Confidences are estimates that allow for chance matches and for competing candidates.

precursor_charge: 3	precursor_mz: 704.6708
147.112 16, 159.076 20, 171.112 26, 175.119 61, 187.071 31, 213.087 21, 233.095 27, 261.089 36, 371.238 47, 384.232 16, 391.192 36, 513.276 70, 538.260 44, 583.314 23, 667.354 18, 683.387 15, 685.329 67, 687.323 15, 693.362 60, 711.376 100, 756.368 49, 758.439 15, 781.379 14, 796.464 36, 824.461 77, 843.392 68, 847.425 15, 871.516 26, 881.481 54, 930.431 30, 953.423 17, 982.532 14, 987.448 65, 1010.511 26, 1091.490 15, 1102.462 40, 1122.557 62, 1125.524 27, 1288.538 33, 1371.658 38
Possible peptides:
1. RVQEPTLGEDGSSAFFSER	99%
Theoretical neutral mass: 2110.9920 Da
Share of listed intensity explained: 64%
Bonds covered: 13 of 18
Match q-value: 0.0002
Protein match: Supervillin (Svil, A0A8I6GFU3)
Residues whose order the peaks leave open: R1-Q3, P5-T6, E9-D10, S17-E18
Peak annotations: SA internal (159.076), LG internal (171.112), y1 (175.119), GE internal (187.071), b3 (384.232), y3 (391.192), b4 (513.276), y4 (538.260), y5 (685.329), b6-H2O (693.362), b6 (711.376), y6 (756.368), a7 (796.464), b7 (824.461), y7 (843.392), b8 (881.481), y8 (930.431), y9 (987.448), y12 (1288.538)

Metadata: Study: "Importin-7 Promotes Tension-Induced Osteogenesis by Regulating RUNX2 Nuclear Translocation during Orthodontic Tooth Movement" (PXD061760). Origin (species): Rattus norvegicus. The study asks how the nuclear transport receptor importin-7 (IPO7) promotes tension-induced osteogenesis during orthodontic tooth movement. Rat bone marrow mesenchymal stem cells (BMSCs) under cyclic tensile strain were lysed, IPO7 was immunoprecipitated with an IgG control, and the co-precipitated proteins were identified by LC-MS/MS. Recorded for this sample: material: bone marrow mesenchymal stem cells (lysate); pull-down: anti-IPO7 antibody; extract: immunoprecipitate. enzyme=trypsin. Spectra from Q Exactive. Fragments with a clear isotope pattern were recalculated as singly charged ions.